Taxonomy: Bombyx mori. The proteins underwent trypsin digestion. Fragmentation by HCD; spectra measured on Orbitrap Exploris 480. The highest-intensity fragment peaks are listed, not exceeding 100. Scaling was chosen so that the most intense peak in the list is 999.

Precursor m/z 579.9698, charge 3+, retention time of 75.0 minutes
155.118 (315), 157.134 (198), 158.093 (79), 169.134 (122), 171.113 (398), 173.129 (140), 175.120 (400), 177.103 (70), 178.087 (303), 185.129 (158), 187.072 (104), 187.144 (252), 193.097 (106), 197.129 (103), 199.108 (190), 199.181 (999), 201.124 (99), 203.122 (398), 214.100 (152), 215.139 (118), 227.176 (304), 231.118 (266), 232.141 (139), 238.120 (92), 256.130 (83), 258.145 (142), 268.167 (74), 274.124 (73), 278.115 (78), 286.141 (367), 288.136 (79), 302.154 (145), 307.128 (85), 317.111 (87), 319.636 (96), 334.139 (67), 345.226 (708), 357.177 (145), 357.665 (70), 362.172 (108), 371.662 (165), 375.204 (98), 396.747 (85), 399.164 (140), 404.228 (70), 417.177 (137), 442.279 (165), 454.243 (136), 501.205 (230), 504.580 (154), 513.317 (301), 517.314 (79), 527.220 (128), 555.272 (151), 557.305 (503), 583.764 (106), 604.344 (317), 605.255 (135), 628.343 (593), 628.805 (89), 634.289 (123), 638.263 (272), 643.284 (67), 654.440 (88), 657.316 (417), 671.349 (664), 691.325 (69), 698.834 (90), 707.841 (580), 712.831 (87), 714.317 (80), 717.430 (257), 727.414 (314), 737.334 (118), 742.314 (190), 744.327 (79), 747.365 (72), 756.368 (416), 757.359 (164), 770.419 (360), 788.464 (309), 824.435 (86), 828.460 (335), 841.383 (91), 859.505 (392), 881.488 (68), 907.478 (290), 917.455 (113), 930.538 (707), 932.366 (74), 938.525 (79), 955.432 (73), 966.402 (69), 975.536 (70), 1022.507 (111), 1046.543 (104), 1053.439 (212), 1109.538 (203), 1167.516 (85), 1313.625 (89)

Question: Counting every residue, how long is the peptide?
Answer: 16 residues in total.

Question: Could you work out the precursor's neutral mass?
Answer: Computed: 1736.888 Da. Method: (m/z − 1.00728) × 3.

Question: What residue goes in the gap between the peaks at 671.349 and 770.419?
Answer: Gap: 99.070 | Match: valine (V) | Residue mass: 99.068

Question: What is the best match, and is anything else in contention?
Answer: ILPTGFSDHVNPDGIR [secure]

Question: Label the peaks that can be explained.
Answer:
158.093,y1-NH3
175.120,y1
199.181,a2
227.176,b2
238.120,PTG-H2O internal
256.130,PTG internal
286.141,DGI internal
345.226,y3
454.243,y8++
504.580,y14+++
555.272,y10++
557.305,y5
605.255,PTGFSD internal
628.805,y11++
657.316,y12++
671.349,y6
698.834,y13-H2O++
707.841,y13++
747.365,y14-H2O++
756.368,y14++
770.419,y7
907.478,y8
1022.507,y9
1109.538,y10
1313.625,y12